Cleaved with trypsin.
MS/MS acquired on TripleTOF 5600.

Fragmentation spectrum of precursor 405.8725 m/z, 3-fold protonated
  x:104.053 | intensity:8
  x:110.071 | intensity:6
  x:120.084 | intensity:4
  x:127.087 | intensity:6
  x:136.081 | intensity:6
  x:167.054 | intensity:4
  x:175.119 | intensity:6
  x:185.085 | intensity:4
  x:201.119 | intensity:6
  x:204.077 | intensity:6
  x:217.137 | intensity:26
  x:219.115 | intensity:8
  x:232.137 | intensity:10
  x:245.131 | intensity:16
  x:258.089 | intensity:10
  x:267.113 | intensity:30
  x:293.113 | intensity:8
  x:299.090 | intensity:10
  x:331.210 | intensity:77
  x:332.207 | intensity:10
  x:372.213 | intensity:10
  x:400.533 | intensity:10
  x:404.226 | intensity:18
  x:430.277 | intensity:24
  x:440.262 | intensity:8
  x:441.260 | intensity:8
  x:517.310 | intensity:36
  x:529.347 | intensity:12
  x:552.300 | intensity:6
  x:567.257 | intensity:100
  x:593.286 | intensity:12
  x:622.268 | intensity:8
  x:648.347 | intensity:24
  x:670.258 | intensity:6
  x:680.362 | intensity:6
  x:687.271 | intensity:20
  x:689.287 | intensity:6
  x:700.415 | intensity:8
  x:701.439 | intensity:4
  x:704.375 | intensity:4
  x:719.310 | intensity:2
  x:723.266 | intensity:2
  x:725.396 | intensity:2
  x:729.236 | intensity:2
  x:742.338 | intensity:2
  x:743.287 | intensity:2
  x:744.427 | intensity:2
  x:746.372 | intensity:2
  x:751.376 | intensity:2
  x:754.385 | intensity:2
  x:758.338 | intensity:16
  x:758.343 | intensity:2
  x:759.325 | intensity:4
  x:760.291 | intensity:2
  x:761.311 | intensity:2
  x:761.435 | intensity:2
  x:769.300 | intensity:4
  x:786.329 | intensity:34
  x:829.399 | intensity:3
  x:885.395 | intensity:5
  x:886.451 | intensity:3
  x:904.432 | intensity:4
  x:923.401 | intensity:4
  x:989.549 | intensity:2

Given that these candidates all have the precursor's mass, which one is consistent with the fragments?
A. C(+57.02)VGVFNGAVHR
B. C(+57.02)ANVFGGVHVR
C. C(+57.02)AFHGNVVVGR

Answer: C
Number of matched b and y ions: 2 for A, 1 for B and 9 for C.

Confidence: 0.99
Annotation: y1 = 175.119, y2 = 232.137, y3 = 331.210, y4 = 430.277, y5 = 529.347, y7 = 700.415, b6 = 687.271, b7 = 786.329, b8 = 885.395, b7-NH3 = 769.300, a2 = 204.077, a7 = 758.343, H immonium = 110.071